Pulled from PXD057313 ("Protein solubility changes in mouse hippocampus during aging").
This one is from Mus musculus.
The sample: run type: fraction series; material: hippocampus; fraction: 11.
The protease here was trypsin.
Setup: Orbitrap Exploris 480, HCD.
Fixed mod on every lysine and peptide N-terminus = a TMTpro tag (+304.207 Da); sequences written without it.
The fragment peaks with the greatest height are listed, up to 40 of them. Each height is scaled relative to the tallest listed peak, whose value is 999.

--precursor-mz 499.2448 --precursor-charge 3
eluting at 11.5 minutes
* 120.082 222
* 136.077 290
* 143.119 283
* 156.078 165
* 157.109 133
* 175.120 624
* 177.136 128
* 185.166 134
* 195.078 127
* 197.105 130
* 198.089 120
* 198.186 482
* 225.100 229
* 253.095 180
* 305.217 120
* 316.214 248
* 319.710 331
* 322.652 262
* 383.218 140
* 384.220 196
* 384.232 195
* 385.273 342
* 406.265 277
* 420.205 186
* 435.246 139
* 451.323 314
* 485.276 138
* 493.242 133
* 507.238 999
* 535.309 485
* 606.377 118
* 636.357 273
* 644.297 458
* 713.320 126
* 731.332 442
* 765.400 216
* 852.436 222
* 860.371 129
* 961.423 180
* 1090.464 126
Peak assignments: y4 = 507.24, y1 = 175.12, b2 = 535.31, y5 = 644.30, y6 = 731.33, b1 = 406.27, b3 = 636.36, y5++ = 322.65, internal SH = 225.10, b5 = 852.44, b4 = 765.40, y3 = 420.21, y8 = 961.42, y1-H2O = 157.11, precursor-H2O+++ = 493.24, internal SH-CO = 197.11, y7 = 860.37, y9 = 1090.46, y6-H2O = 713.32, cleaved tag = 305.22
Possible sequences:
* TETESHSNMR: firm, 99%
PTMs: only the fixed ones | Elemental formula: C53[13C]7H99N17[15N]2O23S | Calculated monoisotopic mass: 1494.7057 Da | Precursor error: +4.6 ppm | Intensity explained: 57% | Backbone bonds with an ion: 8 of 9 | Source protein: Pericentriolar material 1 protein (Pcm1, Q9R0L6)